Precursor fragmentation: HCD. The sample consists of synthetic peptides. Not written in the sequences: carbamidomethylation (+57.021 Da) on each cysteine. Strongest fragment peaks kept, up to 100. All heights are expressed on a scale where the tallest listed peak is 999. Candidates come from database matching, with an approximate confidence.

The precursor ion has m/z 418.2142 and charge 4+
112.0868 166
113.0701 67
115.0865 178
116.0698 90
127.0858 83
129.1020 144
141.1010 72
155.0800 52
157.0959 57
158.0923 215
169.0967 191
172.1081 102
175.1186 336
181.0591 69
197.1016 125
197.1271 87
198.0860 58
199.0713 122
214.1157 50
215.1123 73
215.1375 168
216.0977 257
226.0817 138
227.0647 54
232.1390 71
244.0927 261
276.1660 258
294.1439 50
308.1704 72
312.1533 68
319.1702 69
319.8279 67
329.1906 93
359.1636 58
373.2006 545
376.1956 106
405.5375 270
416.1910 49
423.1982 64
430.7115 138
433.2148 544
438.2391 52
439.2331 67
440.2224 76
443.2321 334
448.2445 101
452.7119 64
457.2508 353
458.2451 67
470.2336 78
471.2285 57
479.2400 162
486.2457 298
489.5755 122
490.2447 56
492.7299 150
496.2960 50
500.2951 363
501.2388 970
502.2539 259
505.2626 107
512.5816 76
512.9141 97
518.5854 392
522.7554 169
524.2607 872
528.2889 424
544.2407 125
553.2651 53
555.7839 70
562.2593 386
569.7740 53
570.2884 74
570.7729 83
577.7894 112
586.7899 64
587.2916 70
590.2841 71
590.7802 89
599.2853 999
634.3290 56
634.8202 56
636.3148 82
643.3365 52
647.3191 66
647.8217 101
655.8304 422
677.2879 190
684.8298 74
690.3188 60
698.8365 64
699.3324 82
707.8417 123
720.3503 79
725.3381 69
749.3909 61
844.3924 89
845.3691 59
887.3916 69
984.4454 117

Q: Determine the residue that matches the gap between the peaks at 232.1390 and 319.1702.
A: Here the gap is 87.0312, a match for serine (S) with its residue mass of 87.0320.

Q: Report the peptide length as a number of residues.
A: 16 residues in total.

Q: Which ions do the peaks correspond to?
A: 175.1186 (y1 +R), 232.1390 (y2 +G), 319.1702 (y3 +S), 376.1956 (y4 +G), 433.2148 (y5 +G), 562.2593 (y6 +E), 677.2879 (y7 +D), 452.7119 (y9++ +AR), 501.2388 (y10++ +P), 405.5375 (y12+++ +GR), 443.2321 (y13+++ +L), 486.2457 (y14+++ +E), 524.2607 (y15+++ +N), 214.1157 (b2 +VN), 647.8217 (b12++), 158.0923 (y1-NH3), 215.1123 (y2-NH3), 359.1636 (y4-NH3), 416.1910 (y5-NH3), 544.2407 (y6-H2O), 887.3916 (y9-NH3), 984.4454 (y10-NH3), 492.7299 (y10-NH3++), 570.2884 (y11-H2O++), 570.7729 (y11-NH3++), 599.2853 (y12-NH3++), 655.8304 (y13-NH3++), 720.3503 (y14-NH3++), 438.2391 (b4-H2O), 749.3909 (b7-NH3), 141.1010 (PA-CO internal), 169.0967 (PA internal), 216.0977 (NE-CO internal), 226.0817 (NE-H2O internal), 244.0927 (NE internal), 440.2224 (PARD internal), 112.0868 (R-NH3 immonium)

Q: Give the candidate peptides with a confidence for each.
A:
* VNELGRPARDEGGSGR [0.99]

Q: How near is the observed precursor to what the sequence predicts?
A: The calculated m/z comes out at 418.2146, for an error of -0.9 ppm.

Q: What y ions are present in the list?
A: y1, y2, y3, y4, y5, y6, y7, y9, y10, y12, y13, y14 and y15.